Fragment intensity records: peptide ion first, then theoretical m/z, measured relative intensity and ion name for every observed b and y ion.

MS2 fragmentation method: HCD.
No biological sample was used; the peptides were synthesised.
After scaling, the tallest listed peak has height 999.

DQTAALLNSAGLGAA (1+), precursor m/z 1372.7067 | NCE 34
161.092|12 [y2]
218.114|30 [y3]
244.093|184 [b2]
331.198|37 [y4]
345.140|145 [b3]
388.219|101 [y5]
416.178|241 [b4]
487.215|999 [b5]
546.288|43 [y7]
600.299|942 [b6]
660.331|70 [y8]
713.383|399 [b7]
773.415|41 [y9]
827.426|80 [b8]
914.458|141 [b9]
985.495|37 [b10]
1042.516|81 [b11]

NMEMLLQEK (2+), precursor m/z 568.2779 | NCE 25
147.113|33 [y1]
246.091|412 [b2]
276.155|65 [y2]
315.695|6 [y5(2+)]
375.133|253 [b3]
381.215|8 [y6(2+)]
404.214|118 [y3]
445.736|4 [y7(2+)]
506.174|80 [b4]
511.256|78 [y8(2+)]
517.298|256 [y4]
619.258|38 [b5]
630.382|276 [y5]
732.342|24 [b6]
761.423|575 [y6]
860.400|4 [b7]
890.465|999 [y7]
989.443|7 [b8]
1021.506|35 [y8]

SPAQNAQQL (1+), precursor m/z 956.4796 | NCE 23
384.188|114 [b4]
388.219|108 [y3]
498.231|292 [b5]
569.268|586 [b6]
573.299|156 [y5]
697.326|732 [b7]
701.358|190 [y6]
772.395|230 [y7]
825.385|999 [b8]

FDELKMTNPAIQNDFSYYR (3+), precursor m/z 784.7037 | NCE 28
175.119|239 [y1]
263.103|156 [b2]
338.182|54 [y2]
392.145|56 [b3]
490.231|254 [b8(2+)]
501.246|156 [y3]
505.229|59 [b4]
538.758|488 [b9(2+)]
546.741|98 [y8(2+)]
574.276|342 [b10(2+)]
588.278|280 [y4]
687.328|333 [y11(2+)]
735.346|389 [y5]
764.365|164 [b6]
850.373|310 [y6]
865.412|94 [b7]
924.441|58 [y15(2+)]
964.416|812 [y7]
979.455|854 [b8]
1092.474|999 [y8]
1147.545|445 [b10]
1205.559|704 [y9]

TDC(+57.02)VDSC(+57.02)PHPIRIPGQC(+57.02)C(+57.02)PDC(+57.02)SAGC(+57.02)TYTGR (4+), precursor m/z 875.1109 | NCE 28
175.119|230 [y1]
217.082|583 [b2]
232.140|139 [y2]
333.188|204 [y3]
377.113|390 [b3]
496.251|331 [y4]
597.299|420 [y5]
672.769|217 [y12(2+)]
757.330|220 [y6]
814.351|999 [y7]
853.393|155 [b15(2+)]
885.388|518 [y8]
887.391|176 [y23(3+)]
969.745|94 [y25(3+)]
972.420|445 [y9]
973.866|166 [y17(2+)]
1008.088|336 [y26(3+)]
1041.110|211 [y27(3+)]
1077.453|123 [b18(2+)]
1094.454|334 [y28(3+)]
1108.459|132 [y19(2+)]
1132.451|319 [y10]
1183.493|135 [b20(2+)]
1213.527|551 [y21(2+)]
1330.583|266 [y23(2+)]
1344.531|401 [y12]

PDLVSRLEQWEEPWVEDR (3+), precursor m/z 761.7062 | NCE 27
175.119|99 [y1]
213.087|358 [b2]
290.146|80 [y2]
326.171|226 [b3]
334.690|12 [b6(2+)]
352.672|19 [y5(2+)]
391.232|7 [b7(2+)]
401.198|481 [y6(2+)]
419.188|111 [y3]
425.239|70 [b4]
455.753|50 [b8(2+)]
465.719|26 [y7(2+)]
518.257|145 [y4]
519.783|184 [b9(2+)]
612.822|117 [b10(2+)]
623.280|38 [y9(2+)]
668.373|23 [b6]
677.344|270 [b11(2+)]
687.310|13 [y10(2+)]
704.336|145 [y5]
741.865|301 [b12(2+)]
781.457|40 [b7]
790.391|41 [b13(2+)]
801.389|999 [y6]
883.431|15 [b14(2+)]
886.424|31 [y13(2+)]
910.499|123 [b8]
929.940|284 [y14(2+)]
930.432|613 [y7]
932.965|15 [b15(2+)]
979.474|293 [y15(2+)]
997.486|7 [b16(2+)]
1036.016|386 [y16(2+)]
1038.558|271 [b9]
1059.474|208 [y8]
1093.529|318 [y17(2+)]
1224.637|85 [b10]
1245.553|73 [y9]
1353.680|83 [b11]
1373.612|27 [y10]
1482.722|166 [b12]
1502.655|6 [y11]
1615.739|5 [y12]

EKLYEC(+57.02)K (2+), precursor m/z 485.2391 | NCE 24
147.113|431 [y1]
258.145|279 [b2]
371.229|109 [b3]
436.186|999 [y3]
534.292|571 [b4]
712.333|125 [y5]

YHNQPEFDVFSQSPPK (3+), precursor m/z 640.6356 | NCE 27
147.113|70 [y1]
244.166|87 [y2]
301.130|71 [b2]
320.646|36 [b5(2+)]
341.218|509 [y3]
385.167|157 [b6(2+)]
395.708|146 [y7(2+)]
415.172|42 [b3]
428.250|195 [y4]
458.701|116 [b7(2+)]
516.214|337 [b8(2+)]
543.231|434 [b4]
556.309|127 [y5]
565.749|260 [b9(2+)]
639.283|39 [b10(2+)]
640.812|130 [y11(2+)]
643.341|661 [y6]
682.799|26 [b11(2+)]
689.338|54 [y12(2+)]
769.326|310 [b6]
790.409|999 [y7]
889.478|151 [y8]
916.395|104 [b7]
1004.505|221 [y9]
1031.422|566 [b8]
1130.490|310 [b9]
1151.573|147 [y10]
1277.559|38 [b10]

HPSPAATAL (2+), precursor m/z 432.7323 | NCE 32
132.102|999 [y1]
203.139|540 [y2]
210.106|31 [b4(2+)]
235.119|882 [b2]
245.624|30 [b5(2+)]
281.143|36 [b6(2+)]
304.187|18 [y3]
322.151|162 [b3]
331.666|46 [b7(2+)]
419.204|29 [b4]
490.241|578 [b5]
561.278|449 [b6]
662.326|335 [b7]
733.363|190 [b8]

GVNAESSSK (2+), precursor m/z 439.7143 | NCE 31
147.113|477 [y1]
157.097|260 [b2]
234.145|61 [y2]
271.140|80 [b3]
321.177|46 [y3]
408.209|404 [y4]
537.251|202 [y5]
608.289|401 [y6]
722.332|999 [y7]

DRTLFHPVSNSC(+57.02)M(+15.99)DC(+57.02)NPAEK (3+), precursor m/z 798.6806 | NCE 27
147.113|124 [y1]
276.155|115 [y2]
385.701|304 [b6(2+)]
434.227|224 [b7(2+)]
444.245|404 [y4]
483.761|454 [b8(2+)]
527.277|214 [b9(2+)]
584.299|148 [b10(2+)]
633.336|245 [b5]
718.319|158 [y6]
770.394|999 [b6]
812.824|684 [y14(2+)]
838.861|161 [b14(2+)]
975.898|297 [b16(2+)]
1428.519|265 [y12]